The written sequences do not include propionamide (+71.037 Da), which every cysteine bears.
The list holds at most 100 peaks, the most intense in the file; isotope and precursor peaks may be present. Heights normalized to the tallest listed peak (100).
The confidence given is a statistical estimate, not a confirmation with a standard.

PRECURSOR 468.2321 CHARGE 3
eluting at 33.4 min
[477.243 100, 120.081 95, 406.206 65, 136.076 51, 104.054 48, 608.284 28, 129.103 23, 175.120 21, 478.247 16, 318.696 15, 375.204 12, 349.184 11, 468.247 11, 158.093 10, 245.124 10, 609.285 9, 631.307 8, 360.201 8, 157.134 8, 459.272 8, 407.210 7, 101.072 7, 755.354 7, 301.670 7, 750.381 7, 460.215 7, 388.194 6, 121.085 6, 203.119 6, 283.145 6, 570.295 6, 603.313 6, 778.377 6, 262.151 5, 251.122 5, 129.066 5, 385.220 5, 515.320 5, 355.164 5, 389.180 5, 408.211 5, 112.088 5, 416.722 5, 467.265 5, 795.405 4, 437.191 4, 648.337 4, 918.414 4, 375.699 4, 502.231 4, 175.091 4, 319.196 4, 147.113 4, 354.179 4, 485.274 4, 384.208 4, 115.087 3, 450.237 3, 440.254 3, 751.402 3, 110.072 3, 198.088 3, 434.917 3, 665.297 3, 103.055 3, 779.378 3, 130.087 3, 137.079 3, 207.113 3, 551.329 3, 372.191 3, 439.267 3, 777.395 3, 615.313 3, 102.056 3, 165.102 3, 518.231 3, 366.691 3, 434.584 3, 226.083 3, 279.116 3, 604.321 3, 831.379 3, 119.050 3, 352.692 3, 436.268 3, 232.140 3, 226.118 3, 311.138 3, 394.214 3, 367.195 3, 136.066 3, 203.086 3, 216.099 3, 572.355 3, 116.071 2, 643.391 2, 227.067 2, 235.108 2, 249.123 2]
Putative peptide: QDKIYFMAGSSR
Reliability: very strong, 99%
Error: +2.4 ppm; Matched intensity: 70%; Source protein: Endoplasmin (HSP90B1, P14625); Position in protein: 535-546; Species: Homo sapiens; Precursor neutral mass: 1401.674 Da
Assignments: 101.072 is a1, 104.054 is immonium M, 112.088 is immonium R-NH3, 120.081 is immonium F, 121.085 is immonium F 13C, 129.066 is internal AG, 136.076 is immonium Y, 137.079 is immonium Y 13C, 158.093 is y1-NH3, 175.091 is internal MA-CO, 175.120 is y1, 203.086 is internal MA, 216.099 is a2, 226.083 is b2-H2O, 227.067 is b2-NH3, 245.124 is y2-NH3, 251.122 is internal FM-CO, 262.151 is y2, 279.116 is internal FM, 283.145 is internal YF-CO, 311.138 is internal YF, 349.184 is y3, 354.179 is b3-H2O, 355.164 is b3-NH3, 372.191 is b3, 388.194 is y4-H2O, 389.180 is y4-NH3, 406.206 is y4, 407.210 is y4 13C, 460.215 is y5-NH3, 477.243 is y5, 478.247 is y5 13C, 485.274 is b4, 608.284 is y6, 609.285 is y6 13C, 631.307 is b5-NH3, 648.337 is b5, 755.354 is y7, 777.395 is b6-H2O, 778.377 is b6-NH3, 779.378 is b6-NH3 13C, 795.405 is b6, 918.414 is y8

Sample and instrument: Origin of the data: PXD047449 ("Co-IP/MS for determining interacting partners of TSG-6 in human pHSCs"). Source species: Homo sapiens. Sample details: material: primary hepatic stellate cells; treatment: vehicle (PBS); time: 2 h; extract: anti-His tag co-immunoprecipitation. The proteins had been digested by trypsin. The spectra come from Orbitrap Fusion, and fragmentation was by HCD.